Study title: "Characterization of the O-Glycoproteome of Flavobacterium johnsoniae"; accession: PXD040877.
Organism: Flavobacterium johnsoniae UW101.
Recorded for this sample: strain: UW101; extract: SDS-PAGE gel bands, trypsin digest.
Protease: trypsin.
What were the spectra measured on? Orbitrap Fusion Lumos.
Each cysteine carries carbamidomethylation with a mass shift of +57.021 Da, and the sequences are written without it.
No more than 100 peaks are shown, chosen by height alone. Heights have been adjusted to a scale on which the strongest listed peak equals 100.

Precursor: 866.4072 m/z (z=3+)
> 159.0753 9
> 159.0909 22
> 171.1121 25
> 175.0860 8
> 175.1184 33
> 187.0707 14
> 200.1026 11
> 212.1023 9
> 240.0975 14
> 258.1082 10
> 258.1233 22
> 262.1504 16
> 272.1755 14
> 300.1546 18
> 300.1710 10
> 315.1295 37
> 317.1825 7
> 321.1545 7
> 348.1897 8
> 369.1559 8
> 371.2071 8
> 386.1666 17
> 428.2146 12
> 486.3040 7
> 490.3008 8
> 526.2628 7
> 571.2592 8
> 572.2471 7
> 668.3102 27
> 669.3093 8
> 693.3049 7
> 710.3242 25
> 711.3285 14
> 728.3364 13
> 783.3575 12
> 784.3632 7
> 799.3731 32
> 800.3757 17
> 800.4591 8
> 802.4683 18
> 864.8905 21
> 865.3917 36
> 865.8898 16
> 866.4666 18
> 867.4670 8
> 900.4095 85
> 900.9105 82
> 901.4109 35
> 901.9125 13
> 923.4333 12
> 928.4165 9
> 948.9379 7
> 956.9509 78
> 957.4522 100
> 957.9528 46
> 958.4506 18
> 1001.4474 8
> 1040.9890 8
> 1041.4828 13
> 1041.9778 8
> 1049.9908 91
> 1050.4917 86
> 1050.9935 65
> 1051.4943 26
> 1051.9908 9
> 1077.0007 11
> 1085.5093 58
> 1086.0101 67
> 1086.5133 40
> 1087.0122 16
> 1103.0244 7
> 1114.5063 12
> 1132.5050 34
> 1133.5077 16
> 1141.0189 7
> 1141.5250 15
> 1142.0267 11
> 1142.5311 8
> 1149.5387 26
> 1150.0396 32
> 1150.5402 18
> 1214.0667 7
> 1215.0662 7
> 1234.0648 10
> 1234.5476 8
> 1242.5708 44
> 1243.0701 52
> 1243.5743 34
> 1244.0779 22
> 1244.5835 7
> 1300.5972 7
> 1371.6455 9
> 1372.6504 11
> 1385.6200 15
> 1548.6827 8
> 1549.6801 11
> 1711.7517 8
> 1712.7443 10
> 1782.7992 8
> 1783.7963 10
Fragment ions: y1 +R = 175.1184 | y4 +TSY = 526.2628 | y5 +W[Oxidation] = 728.3364 | y6 +A = 799.3731 | y7 +E = 928.4165 | y9 +GF = 1132.5050 | y12^2 +YNR = 783.3575 | y14^2 +AY = 900.4095 | y15^2 +I = 956.9509 | y16^2 +W = 1049.9908 | y17^2 +A = 1085.5093 | y18^2 +Q = 1149.5387 | y19^2 +E = 1214.0667 | y20^2 +G = 1242.5708 | b2 +IG = 171.1121 | b3 +E = 300.1546 | b4 +Q = 428.2146 | y2-17 = 321.1545 | y5-18 = 710.3242 | y11-17 = 1385.6200 | y12-17 = 1548.6827 | y13-17 = 1711.7517 | y14-17 = 1782.7992 | y16-18^2 = 1040.9890 | y16-17^2 = 1041.4828 | y17-17^2 = 1077.0007 | y18-17^2 = 1141.0189 | y20-17^2 = 1234.0648 | b6-17 = 668.3102 | int GE-28 = 159.0753 | int GE = 187.0707 | int QA = 200.1026 | int EQ-18 = 240.0975 | int EQ = 258.1082 | int AW = 258.1233 | int WI-28 = 272.1755 | int WI = 300.1710 | int GEQ = 315.1295 | int IAY = 348.1897 | int AWI = 371.2071 | int GEQA = 386.1666 | W immonium = 159.0909 | b6-17 isotope = 669.3093 | y5-18 isotope = 711.3285 | y6 isotope = 800.3757 | y14^2 isotope = 900.9105 | y14^2 2nd isotope = 901.4109 | y14^2 3rd isotope = 901.9125 | y15^2 isotope = 957.4522 | y15^2 2nd isotope = 957.9528 | y15^2 3rd isotope = 958.4506 | y16-17^2 isotope = 1041.9778 | y16^2 isotope = 1050.4917 | y16^2 2nd isotope = 1050.9935 | y16^2 3rd isotope = 1051.4943 | y17^2 isotope = 1086.0101 | y17^2 2nd isotope = 1086.5133 | y17^2 3rd isotope = 1087.0122 | y9 isotope = 1133.5077 | y18-17^2 isotope = 1141.5250 | y18-17^2 2nd isotope = 1142.0267 | y18-17^2 3rd isotope = 1142.5311 | y18^2 isotope = 1150.0396 | y18^2 2nd isotope = 1150.5402 | y20^2 isotope = 1243.0701 | y20^2 2nd isotope = 1243.5743 | y20^2 3rd isotope = 1244.0779 | y12-17 isotope = 1549.6801 | y13-17 isotope = 1712.7443 | y14-17 isotope = 1783.7963
Assignment: IGEQAWIAYYNRGFEAW[Oxidation]TSYR
Match probability: 0.90
Molecular formula: C121H165N31O34
Calculated mass: 2596.2135 Da
Error: -5.3 ppm
Explained intensity: 85%
Backbone bonds with an ion: 14 of 20
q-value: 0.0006
Organism: Flavobacterium johnsoniae
Measured neutral mass: 2596.200 Da
Order not shown by the fragments: A8-Y9, Y10-R12, G13-F14, T18-Y20